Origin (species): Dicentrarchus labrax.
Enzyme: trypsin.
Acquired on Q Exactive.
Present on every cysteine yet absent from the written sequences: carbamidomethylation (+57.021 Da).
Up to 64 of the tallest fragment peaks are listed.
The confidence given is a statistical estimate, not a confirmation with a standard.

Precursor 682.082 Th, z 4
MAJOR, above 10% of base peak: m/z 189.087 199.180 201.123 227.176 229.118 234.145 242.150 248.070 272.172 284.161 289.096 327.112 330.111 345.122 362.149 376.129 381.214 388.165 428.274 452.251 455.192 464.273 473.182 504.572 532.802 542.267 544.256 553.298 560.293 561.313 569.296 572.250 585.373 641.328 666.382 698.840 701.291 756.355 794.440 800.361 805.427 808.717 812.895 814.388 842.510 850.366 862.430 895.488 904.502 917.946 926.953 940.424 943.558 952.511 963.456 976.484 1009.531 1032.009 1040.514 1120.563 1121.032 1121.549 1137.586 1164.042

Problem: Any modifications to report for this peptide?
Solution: None to report.

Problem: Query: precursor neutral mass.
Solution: Evaluating 4 × (m/z − 1.00728) gives 2724.299 Da.

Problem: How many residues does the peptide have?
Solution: Its length is 24 residues.

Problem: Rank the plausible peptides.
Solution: TSLPSCQVEVLDDCGHSVALERPR
Estimated confidence: 0.99

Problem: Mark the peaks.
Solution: {"756.355": "y13++", "812.895": "y14++", "641.328": "y11++", "926.953": "y16++", "698.840": "y12++", "284.161": "b3-H2O", "862.430": "y15++", "473.182": "internal PSCQ", "572.250": "internal PSCQV", "189.087": "b2", "976.484": "y17++", "701.291": "internal PSCQVE", "561.313": "y10++", "272.172": "y2", "229.118": "internal VE", "327.112": "internal PSC-H2O", "1032.009": "y18-NH3++", "1164.042": "y20++", "289.096": "internal CQ", "917.946": "y16-H2O++", "201.123": "internal SL", "428.274": "y3", "248.070": "internal SC", "1040.514": "y18++", "376.129": "internal SCQ", "345.122": "internal PSC", "504.572": "y13+++", "381.214": "b4-H2O", "388.165": "internal CQV", "464.273": "y8++", "808.717": "y21+++", "532.802": "y9++", "542.267": "y14+++"}